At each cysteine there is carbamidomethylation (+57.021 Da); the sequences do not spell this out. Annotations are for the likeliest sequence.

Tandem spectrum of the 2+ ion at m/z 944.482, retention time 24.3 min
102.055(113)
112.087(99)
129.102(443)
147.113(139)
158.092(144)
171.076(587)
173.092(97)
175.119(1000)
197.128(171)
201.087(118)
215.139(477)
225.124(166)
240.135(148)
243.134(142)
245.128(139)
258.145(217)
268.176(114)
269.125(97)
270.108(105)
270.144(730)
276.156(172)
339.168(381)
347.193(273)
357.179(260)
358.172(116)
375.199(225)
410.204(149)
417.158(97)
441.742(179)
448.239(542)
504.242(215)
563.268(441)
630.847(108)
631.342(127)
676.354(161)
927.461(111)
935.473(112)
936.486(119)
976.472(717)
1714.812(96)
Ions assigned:
102.055: a_1+
112.087: immonium R-NH3
158.092: y_1-NH3+
173.092: int. AE-CO
175.119: y_1+
201.087: int. AE
215.139: a_2+
225.124: b_2-H2O+
240.135: int. EK-H2O
243.134: b_2+
245.128: int. PF
258.145: int. EK
339.168: b_3-H2O+
357.179: b_3+
358.172: y_3-NH3+
375.199: y_3+
410.204: b_4-H2O+
448.239: b_8-NH3++
504.242: y_4+
935.473: precursor-H2O++
976.472: y_8+
ID: ELNAAEKRPFVEEAER 0.90
Formula: C81H130N24O28 | Cleavages seen: 6 of 15 | Measured neutral mass: 1886.949 Da | Stretches of unproven order: E1-L2, A4-R8, P9-E12, A14-E15

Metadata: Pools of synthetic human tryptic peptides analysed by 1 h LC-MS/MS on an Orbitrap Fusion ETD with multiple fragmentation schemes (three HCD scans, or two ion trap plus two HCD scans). Sample conditions: run type: standard. Tandem mass spectra were obtained by HCD. No biological sample was used; the peptides were synthesised.